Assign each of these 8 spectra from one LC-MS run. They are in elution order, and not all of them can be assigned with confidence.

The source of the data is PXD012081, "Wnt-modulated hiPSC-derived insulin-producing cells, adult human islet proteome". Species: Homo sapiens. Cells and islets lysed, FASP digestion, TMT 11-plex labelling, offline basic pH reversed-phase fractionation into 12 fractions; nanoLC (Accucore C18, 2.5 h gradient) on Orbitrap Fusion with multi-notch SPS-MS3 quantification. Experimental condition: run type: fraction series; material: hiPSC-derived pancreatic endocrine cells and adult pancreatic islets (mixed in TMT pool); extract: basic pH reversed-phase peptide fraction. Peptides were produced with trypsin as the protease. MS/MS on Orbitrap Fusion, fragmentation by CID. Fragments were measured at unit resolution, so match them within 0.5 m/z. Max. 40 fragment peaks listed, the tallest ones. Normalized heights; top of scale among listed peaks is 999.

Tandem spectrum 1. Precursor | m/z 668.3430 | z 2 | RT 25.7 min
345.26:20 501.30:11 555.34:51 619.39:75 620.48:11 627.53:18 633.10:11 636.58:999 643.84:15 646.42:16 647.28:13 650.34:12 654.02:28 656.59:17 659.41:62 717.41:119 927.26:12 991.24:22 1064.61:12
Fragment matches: y5 at 619.39; b1 +[+229.1629]-N[+0.9840] at 345.26; b3 +GV at 501.30; b5 +TD at 717.41; b8 +LSM[+15.9949] at 1064.61; precursor-H2O 2+ at 659.41; y5 isotope at 620.48
Interpretation: [+229.1629]-N[+0.9840]GVTDLSM[+15.9949]PR
Estimated probability: 70%
Other possibilities: none

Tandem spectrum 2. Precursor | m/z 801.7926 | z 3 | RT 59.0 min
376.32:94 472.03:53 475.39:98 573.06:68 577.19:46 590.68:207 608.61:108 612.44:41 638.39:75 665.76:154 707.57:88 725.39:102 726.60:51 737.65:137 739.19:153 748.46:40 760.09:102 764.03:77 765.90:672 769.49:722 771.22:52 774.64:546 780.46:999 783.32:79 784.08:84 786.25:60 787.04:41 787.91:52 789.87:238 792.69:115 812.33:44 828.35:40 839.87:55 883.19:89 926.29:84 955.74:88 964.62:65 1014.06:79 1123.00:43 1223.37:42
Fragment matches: y1 +K[+229.1629] at 376.32; y2 +V at 475.39; y3 +Y at 638.39; y4 +S at 725.39; y5 +S at 812.33; y6 +N at 926.29; b4 2+ at 472.03; b6 2+ +TT at 573.06; b7 2+ +A at 608.61; b8 2+ +N at 665.76; b9 2+ +M[+15.9949] at 739.19; b12 2+ +NSS at 883.19; b13 2+ +Y at 964.62; b14 2+ +V at 1014.06; b13-H2O 2+ at 955.74
Interpretation: [+229.1629]-K[+229.1629]LIETTANM[+15.9949]NSSYVK[+229.1629] with an M+1 precursor
Estimated probability: 99%
Other possibilities: none
Share of listed intensity explained: 23% | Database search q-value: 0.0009

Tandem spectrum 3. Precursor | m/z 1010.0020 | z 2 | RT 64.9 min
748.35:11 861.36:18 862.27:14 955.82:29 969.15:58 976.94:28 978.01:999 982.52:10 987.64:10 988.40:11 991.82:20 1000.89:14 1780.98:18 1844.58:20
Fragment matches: b6 at 748.35
Interpretation: [+229.1629]-TTGMGAIYGM[+15.9949]AQTTVDR with an M+1 precursor
Estimated probability: 60%
Other possibilities: none

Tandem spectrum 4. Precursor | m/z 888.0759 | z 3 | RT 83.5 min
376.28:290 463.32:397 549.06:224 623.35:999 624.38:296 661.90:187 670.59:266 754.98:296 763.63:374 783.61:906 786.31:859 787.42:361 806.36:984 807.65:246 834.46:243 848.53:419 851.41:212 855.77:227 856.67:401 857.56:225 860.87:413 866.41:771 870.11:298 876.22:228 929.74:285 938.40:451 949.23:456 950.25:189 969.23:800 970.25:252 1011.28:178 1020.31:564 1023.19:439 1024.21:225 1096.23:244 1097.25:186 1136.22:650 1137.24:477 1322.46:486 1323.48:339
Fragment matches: y1 +K[+229.1629] at 376.28; y2 +S at 463.32; y3 +C[+57.0215] at 623.35; y4 +Y at 786.31; y6 +M[+15.9949]Y at 1096.23; y10 2+ at 763.63; b3 +[+229.1629]-AFT at 549.06; b7 at 1023.19; b8 +L at 1136.22; b10 +GE at 1322.46; b10 2+ at 661.90; b12 2+ +NE at 783.61; b13 2+ +M[+15.9949] at 856.67; b14 2+ +Y at 938.40; b15 2+ +Y at 1020.31; b6-H2O at 876.22; b14-H2O 2+ or b14-NH3 2+ at 929.74; y5 or y13 2+ at 949.23; b15-H2O 2+ or b15-NH3 2+ at 1011.28; y3 isotope at 624.38; y4 isotope at 787.42; b7 isotope at 1024.21; y6 isotope at 1097.25; b8 isotope at 1137.24; b10 isotope at 1323.48
Interpretation: [+229.1629]-AFTSEEELGENEM[+15.9949]YYC[+57.0215]SK[+229.1629] with an M+1 precursor
Estimated probability: 99%
Other possibilities: none
Share of listed intensity explained: 64% | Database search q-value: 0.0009

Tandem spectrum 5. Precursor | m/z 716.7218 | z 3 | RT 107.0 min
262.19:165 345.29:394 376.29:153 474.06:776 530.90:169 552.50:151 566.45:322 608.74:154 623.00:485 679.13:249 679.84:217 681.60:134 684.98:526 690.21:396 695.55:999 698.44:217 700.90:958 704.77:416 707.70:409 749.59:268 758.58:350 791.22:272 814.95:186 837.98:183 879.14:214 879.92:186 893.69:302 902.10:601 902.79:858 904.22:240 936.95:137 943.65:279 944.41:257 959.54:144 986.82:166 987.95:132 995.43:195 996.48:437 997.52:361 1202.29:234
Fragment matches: y2 +SR at 262.19; y7 at 791.22; y8 +L at 904.22; y11 +NAL at 1202.29; y13 2+ +K[+229.1629]D at 837.98; y14 2+ +E at 902.79; b1 +[+229.1629]-N[+0.9840] at 345.29; b2 +E at 474.06; b5 2+ +K[+229.1629]DN at 530.90; b6 2+ +A at 566.45; b7 2+ +L at 623.00; b8 2+ +L at 679.13; b10 2+ +SA at 758.58; b11 2+ +I at 814.95; b12 2+ +E at 879.14
Interpretation: [+229.1629]-N[+0.9840]EK[+229.1629]DNALLSAIEESR
Estimated probability: 90%
Other possibilities: none
Share of listed intensity explained: 38% | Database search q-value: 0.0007

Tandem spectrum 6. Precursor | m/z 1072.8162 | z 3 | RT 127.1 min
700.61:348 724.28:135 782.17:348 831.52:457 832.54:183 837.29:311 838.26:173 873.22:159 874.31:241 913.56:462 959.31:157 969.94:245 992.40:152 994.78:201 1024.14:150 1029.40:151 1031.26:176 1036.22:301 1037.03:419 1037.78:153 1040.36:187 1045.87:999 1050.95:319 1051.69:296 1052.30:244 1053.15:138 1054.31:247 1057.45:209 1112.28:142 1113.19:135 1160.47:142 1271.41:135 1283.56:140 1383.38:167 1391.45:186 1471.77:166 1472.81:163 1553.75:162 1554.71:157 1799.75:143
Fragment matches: y9 at 1112.28; y12 +YYD at 1553.75; b4 at 724.28; b5 +L at 837.29; b10 2+ at 700.61; b11 2+ +Y at 782.17; b12 2+ +V at 831.52; b14 2+ +YY at 994.78; b15 2+ +D at 1052.30; b17 2+ +TD at 1160.47; b5 isotope at 838.26; y12 isotope at 1554.71
Interpretation: [+229.1629]-EDLHLPSTNYYVYYDTDM[+15.9949]DQAMER with an M+2 precursor
Estimated probability: 35%
Other possibilities: [+229.1629]-EDLHLPSTNYYVYYDTDMDQAM[+15.9949]ER with an M+2 precursor [30%]; [+229.1629]-EDLHLPSTN[+0.9840]YYVYYDTDMDQAM[+15.9949]ER with an M+1 precursor [15%]

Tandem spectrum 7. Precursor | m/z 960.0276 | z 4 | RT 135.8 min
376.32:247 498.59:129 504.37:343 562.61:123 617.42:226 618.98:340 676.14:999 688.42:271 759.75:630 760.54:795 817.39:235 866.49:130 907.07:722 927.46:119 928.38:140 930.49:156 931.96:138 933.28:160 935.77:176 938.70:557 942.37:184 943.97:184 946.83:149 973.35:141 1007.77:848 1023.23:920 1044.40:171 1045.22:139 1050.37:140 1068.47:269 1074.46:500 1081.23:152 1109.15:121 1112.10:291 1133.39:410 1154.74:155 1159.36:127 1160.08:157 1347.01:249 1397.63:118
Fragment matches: y1 +K[+229.1629] at 376.32; y2 +Q at 504.37; y3 +L at 617.42; y4 +A at 688.42; y5 +E at 817.39; y6 +L at 930.49; y7 +N at 1044.40; y16 2+ at 946.83; b5 2+ at 498.59; b6 2+ +Q at 562.61; b7 2+ +L at 618.98; b8 2+ +N at 676.14; b10 2+ +PA at 759.75; b12 2+ +PD at 866.49; b16 2+ at 1023.23; b18 2+ +N[+0.9840]G at 1109.15; b23 2+ at 1347.01; b24 2+ +T at 1397.63; y21 2+ or b19 2+ at 1160.08; y7 isotope at 1045.22
Interpretation: [+229.1629]-K[+229.1629]PTPIQLNPAPDGSAVN[+0.9840]GTSSAETNLEALQK[+229.1629]
Estimated probability: 90%
Other possibilities: none
Share of listed intensity explained: 49%

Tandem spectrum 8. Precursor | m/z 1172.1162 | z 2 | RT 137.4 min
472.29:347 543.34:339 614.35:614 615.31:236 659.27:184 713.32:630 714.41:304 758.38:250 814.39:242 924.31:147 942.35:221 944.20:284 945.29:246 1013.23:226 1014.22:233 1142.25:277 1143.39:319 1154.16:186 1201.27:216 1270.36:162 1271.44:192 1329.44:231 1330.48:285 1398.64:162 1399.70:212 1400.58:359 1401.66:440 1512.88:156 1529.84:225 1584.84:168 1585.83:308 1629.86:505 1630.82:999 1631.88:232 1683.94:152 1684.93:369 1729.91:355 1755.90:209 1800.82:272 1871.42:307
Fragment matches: y6 at 659.27; y7 +V at 758.38; y9 +GE at 944.20; y11 +QQ[+0.9840] at 1201.27; y12 +E at 1330.48; y13 +A at 1401.66; y14 +Q at 1529.84; y15 +T at 1630.82; y16 +V at 1729.91; y17 +A at 1800.82; b2 +[+229.1629]-LE at 472.29; b3 +A at 543.34; b4 +A at 614.35; b5 +V at 713.32; b6 +T at 814.39; b7 +Q at 942.35; b11 at 1399.70; b13 +GE at 1585.83; b14 +V at 1684.93; b15 +A at 1755.90; b4 isotope at 615.31; b5 isotope at 714.41; y15 isotope at 1631.88
Interpretation: [+229.1629]-LEAAVTQAEQQ[+0.9840]GEVALNDAR
Estimated probability: 40%
Other possibilities: [+229.1629]-LEAAVTQAEQ[+0.9840]QGEVALNDAR [30%]; [+229.1629]-LEAAVTQAEQQGEVALNDAR with an M+1 precursor [15%]